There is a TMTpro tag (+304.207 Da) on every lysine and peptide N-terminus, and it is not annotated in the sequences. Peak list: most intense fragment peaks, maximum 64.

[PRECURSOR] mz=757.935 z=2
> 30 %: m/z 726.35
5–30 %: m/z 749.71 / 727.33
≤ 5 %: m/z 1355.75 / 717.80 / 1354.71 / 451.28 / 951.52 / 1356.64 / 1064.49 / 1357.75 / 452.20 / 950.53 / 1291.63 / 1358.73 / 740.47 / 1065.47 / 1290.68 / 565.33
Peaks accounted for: 451.28: y1+ +K, 565.33: b2+ +M(ox)I, 1064.49: b6+, 749.71: precursor-NH3++, 1065.47: b6+ 13C
ID: M(ox)IWNAQK
Assignment confidence: high
Competing matches: none
PTMs: oxidation on M1
Calculated monoisotopic mass: 1513.8572 Da
Share of listed intensity explained: 9%
Bonds covered: 2 of 6
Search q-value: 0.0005
From protein: DNA-directed RNA polymerase II subunit RPB1 (Polr2a, P08775)
Taxon: Mus musculus

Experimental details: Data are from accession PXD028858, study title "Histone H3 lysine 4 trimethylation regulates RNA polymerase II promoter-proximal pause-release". Sample: Mus musculus. The sample: strain: E14 embryonic stem cells, DPY30-mAID; material: cells; extract: immunoprecipitate; mixed conditions: vehicle (DMSO) 0 h and auxin 8 h; anti-RNA polymerase II and IgG control pull-downs. Protease used: trypsin. Recorded with CID fragmentation (instrument: Orbitrap Fusion Lumos). Fragment masses are of low resolution, good to about 0.5 m/z.